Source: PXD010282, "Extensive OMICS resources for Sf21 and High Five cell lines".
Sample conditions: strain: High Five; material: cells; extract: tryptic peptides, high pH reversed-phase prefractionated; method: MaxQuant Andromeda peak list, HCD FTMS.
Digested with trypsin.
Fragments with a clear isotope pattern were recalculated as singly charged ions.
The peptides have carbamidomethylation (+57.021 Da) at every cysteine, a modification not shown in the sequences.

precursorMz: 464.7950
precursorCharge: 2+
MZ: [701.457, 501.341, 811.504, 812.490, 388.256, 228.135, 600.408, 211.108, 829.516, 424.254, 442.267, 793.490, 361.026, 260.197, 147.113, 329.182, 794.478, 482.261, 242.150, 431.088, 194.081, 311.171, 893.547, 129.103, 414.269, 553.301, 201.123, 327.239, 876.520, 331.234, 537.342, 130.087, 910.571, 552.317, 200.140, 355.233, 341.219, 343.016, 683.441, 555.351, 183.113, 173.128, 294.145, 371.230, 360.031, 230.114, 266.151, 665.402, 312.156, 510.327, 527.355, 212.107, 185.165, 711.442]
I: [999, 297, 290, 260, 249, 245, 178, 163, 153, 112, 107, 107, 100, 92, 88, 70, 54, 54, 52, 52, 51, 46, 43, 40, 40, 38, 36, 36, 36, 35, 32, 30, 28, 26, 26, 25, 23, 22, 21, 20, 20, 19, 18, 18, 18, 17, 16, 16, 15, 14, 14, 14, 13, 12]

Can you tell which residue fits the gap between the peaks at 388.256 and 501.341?
Gap: 113.085 | Match: leucine or isoleucine (L/I) | Residue mass: 113.084

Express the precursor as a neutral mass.
927.575 Da = 2 × (m/z − 1.00728).

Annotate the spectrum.
129.103 y1-H2O | 130.087 y1-NH3 | 147.113 y1 | 173.128 TV-CO internal | 183.113 TV-H2O internal | 200.140 a2 | 201.123 TV internal | 211.108 b2-NH3 | 228.135 b2 | 230.114 QT internal | 242.150 LGA internal | 260.197 y2 | 311.171 b3-H2O | 312.156 b3-NH3 | 329.182 b3 | 331.234 y3 | 341.219 VLGA internal | 355.233 LGAI internal | 371.230 y4-NH3 | 388.256 y4 | 442.267 QTVL internal | 501.341 y5 | 600.408 y6 | 683.441 y7-H2O | 701.457 y7 | 811.504 y8-H2O | 812.490 y8-NH3 | 829.516 y8

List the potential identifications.
VQTVLGAIK
How sure: 99%
Lower-ranked matches: none found

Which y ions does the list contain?
y1, y2, y3, y4, y5, y6, y7 and y8.

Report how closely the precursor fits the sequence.
m/z calculated: 464.7949. Resulting error: +0.1 ppm.